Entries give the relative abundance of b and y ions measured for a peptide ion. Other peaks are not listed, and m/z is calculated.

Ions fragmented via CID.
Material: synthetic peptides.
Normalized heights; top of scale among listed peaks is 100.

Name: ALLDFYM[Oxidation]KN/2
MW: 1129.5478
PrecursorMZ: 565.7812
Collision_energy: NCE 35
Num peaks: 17
185.128 33 b2
261.156 22 y2
298.213 23 b3
359.665 2 y5++
408.191 20 y3
413.239 20 b4
417.179 2 y6++
473.721 99 y7++
499.754 28 b8++
530.263 17 y8++
571.254 9 y4
718.323 41 y5
723.371 11 b6
833.350 100 y6
870.407 26 b7
946.434 75 y7
998.502 36 b8

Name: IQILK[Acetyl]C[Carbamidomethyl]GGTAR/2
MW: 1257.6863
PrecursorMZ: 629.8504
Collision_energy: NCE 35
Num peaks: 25
242.150 42 b2
246.156 5 y2
347.204 8 y3
355.234 33 b3
396.195 4 y7++
404.225 7 y4
428.241 2 b7++
452.737 3 y8++
456.752 1 b8++
461.247 21 y5
468.318 11 b4
507.276 3 b9++
509.279 23 y9++
542.795 2 b10++
573.308 16 y10++
621.277 77 y6
638.424 11 b5
791.383 57 y7
798.454 12 b6
855.476 5 b7
904.467 67 y8
912.497 8 b8
1013.545 5 b9
1017.551 100 y9
1084.582 7 b10

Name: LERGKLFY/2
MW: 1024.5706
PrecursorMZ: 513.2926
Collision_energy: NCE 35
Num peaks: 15
182.081 8 y1
243.134 2 b2
292.679 1 b5++
329.150 27 y2
349.221 6 b6++
392.229 14 y6++
399.235 5 b3
422.756 100 b7++
442.234 1 y3
456.257 4 b4
584.352 29 b5
627.350 2 y5
697.436 35 b6
783.451 2 y6
844.504 11 b7

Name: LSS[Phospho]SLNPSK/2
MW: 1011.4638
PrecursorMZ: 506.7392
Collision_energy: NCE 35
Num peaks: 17
147.113 3 y1
201.123 24 b2
234.145 5 y2
331.198 100 y3
368.122 13 b3
406.681 3 y7++
445.241 45 y4
450.197 16 y8++
455.154 4 b4
558.325 19 y5
568.238 5 b5
645.357 27 y6
682.281 36 b6
779.333 2 b7
812.355 60 y7
866.366 6 b8
899.387 21 y8

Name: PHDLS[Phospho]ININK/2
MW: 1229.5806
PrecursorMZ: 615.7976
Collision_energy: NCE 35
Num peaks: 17
235.119 4 b2
261.156 2 y2
372.160 1 b6++
374.240 5 y3
441.228 2 y7++
463.230 1 b4
485.723 2 b8++
488.283 4 y4
498.742 1 y8++
567.271 100 y9++
601.367 3 y5
768.365 1 y6
857.355 1 b7
881.449 2 y7
970.439 2 b8
996.476 3 y8
1084.482 2 b9

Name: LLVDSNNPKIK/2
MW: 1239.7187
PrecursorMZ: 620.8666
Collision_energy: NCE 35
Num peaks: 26
227.175 24 b2
260.197 5 y2
300.197 2 y5++
326.244 8 b3
357.219 7 y6++
388.292 1 y3
400.735 5 y7++
441.271 12 b4
458.248 5 y8++
485.345 3 y4
491.272 6 b9++
507.783 100 y9++
528.303 12 b5
547.814 2 b10++
564.325 50 y10++
599.388 56 y5
642.346 7 b6
713.430 14 y6
756.389 3 b7
800.462 27 y7
853.441 16 b8
915.489 59 y8
981.536 13 b9
1014.558 53 y9
1094.620 21 b10
1127.642 1 y10

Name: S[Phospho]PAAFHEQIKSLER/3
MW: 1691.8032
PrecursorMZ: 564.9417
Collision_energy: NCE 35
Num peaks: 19
175.119 3 y1
252.642 1 y4++
265.058 1 b2
316.690 2 y5++
336.096 4 b3
373.232 3 y6++
407.133 5 b4
437.261 4 y7++
474.684 1 b8++
501.783 5 y8++
504.278 7 y4
570.312 4 y9++
632.373 3 y5
638.790 2 b11++
643.846 29 y10++
679.365 100 y11++
714.883 9 y12++
763.410 4 y13++
1061.445 1 b9

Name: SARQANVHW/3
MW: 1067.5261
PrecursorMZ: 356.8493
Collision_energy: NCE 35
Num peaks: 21
159.076 21 b2
205.097 10 y1
221.116 2 y3++
222.122 8 b4++
257.640 18 b5++
278.137 6 y4++
313.656 7 y5++
315.178 17 b3
342.156 29 y2
364.196 1 b7++
377.685 2 y6++
432.725 17 b8++
441.224 45 y3
443.236 11 b4
455.736 100 y7++
491.254 24 y8++
514.273 7 b5
555.267 37 y4
626.305 6 y5
628.316 2 b6
727.385 1 b7

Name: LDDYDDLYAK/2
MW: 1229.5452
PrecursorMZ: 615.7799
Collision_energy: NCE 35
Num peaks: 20
218.150 5 y2
229.118 20 b2
344.145 18 b3
362.679 1 y6++
381.213 16 y3
444.211 1 y7++
494.297 12 y4
501.724 11 y8++
507.209 10 b4
559.238 5 y9++
609.324 6 y5
622.235 3 b5
724.351 59 y6
737.262 8 b6
850.346 8 b7
887.415 31 y7
1002.441 100 y8
1013.410 7 b8
1084.447 12 b9
1117.468 28 y9

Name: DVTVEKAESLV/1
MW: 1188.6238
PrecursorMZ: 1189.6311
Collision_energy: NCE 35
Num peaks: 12
415.219 2 b4
544.261 9 b5
646.377 13 y6
672.356 8 b6
743.393 31 b7
775.420 10 y7
872.436 57 b8
874.488 4 y8
959.468 27 b9
975.536 7 y9
1072.552 100 b10
1074.604 13 y10

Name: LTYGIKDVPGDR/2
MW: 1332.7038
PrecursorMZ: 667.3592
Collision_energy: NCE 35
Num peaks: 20
215.139 2 b2
347.167 2 y3
393.709 3 y7++
435.224 13 b4
444.220 52 y4
445.753 6 b8++
478.762 12 y9++
543.289 89 y5
548.308 8 b5
560.293 58 y10++
610.817 27 y11++
658.315 100 y6
676.403 6 b6
786.410 62 y7
791.430 45 b7
890.498 24 b8
899.495 11 y8
956.516 19 y9
1119.579 9 y10
1159.599 16 b11

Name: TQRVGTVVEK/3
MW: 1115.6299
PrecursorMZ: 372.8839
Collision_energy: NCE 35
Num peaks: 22
147.113 29 y1
188.116 6 y3++
193.611 4 b3++
230.114 20 b2
237.650 10 y4++
243.145 10 b4++
271.656 6 b5++
276.155 14 y2
288.174 6 y5++
316.684 6 y6++
322.180 10 b6++
386.215 8 b3
421.248 10 b8++
444.269 100 y8++
474.292 29 y4
485.283 20 b4
508.298 73 y9++
542.305 6 b5
575.340 10 y5
632.361 12 y6
643.352 8 b6
742.421 4 b7

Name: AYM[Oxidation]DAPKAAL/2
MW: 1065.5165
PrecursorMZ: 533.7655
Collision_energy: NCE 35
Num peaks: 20
203.139 7 y2
235.108 10 b2
274.176 2 y3
382.143 16 b3
397.181 2 b7++
402.271 5 y4
416.715 100 y8++
432.700 10 b8++
468.218 31 b9++
497.170 16 b4
498.247 22 y9++
499.324 84 y5
568.207 40 b5
570.361 23 y6
665.260 2 b6
685.388 64 y7
793.355 3 b7
832.423 41 y8
864.392 16 b8
935.429 28 b9

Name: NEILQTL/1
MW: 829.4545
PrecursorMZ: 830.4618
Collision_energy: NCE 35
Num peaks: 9
244.093 3 b2
357.177 22 b3
361.208 10 y3
470.261 25 b4
474.292 10 y4
587.376 9 y5
598.320 28 b5
699.367 100 b6
716.419 2 y6